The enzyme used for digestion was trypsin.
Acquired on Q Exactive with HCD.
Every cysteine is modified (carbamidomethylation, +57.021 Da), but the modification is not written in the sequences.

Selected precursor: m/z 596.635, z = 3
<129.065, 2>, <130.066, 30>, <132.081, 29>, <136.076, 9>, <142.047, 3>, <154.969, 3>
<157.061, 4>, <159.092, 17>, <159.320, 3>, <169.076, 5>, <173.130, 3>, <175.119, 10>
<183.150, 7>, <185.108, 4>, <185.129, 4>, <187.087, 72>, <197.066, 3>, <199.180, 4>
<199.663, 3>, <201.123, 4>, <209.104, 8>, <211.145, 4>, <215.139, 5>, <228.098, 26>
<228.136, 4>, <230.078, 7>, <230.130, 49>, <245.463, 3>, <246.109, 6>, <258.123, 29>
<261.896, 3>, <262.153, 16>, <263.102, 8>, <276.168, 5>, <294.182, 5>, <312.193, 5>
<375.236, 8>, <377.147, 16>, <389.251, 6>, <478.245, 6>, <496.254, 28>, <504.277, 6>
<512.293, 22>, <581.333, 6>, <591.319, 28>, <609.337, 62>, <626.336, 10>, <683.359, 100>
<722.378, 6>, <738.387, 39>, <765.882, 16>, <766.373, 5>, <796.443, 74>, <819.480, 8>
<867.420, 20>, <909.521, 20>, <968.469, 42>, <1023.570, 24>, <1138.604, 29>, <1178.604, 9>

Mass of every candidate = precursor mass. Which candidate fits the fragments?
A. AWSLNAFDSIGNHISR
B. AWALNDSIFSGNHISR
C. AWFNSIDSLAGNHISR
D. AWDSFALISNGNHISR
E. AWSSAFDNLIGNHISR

Candidate E, AWSSAFDNLIGNHISR. How many b and y ions does each candidate match? 10 for A, 8 for B, 8 for C, 9 for D and 13 for E.

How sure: 0.99
Ions assigned:
m/z 175.119: y1
m/z 262.153: y2
m/z 375.236: y3
m/z 512.293: y4
m/z 626.336: y5
m/z 683.359: y6
m/z 796.443: y7
m/z 909.521: y8
m/z 1023.570: y9
m/z 1138.604: y10
m/z 722.378: y13++
m/z 765.882: y14++
m/z 258.123: b2
m/z 230.130: a2
m/z 173.130: int IS-CO
m/z 201.123: int IS
m/z 228.098: int SSA-H2O
m/z 228.136: int NL
m/z 230.078: int DN
m/z 246.109: int SSA
m/z 263.102: int FD
m/z 377.147: int FDN
m/z 159.092: imm(W)
Probably co-isolated: HASSILPITEFSDITR, charge 3, m/z 596.32; its peaks: b2 209.104, y2 276.168, y3 389.251, b5 496.254, y4 504.277, b6 609.337, y7 867.420, y8 968.469, y10 1178.604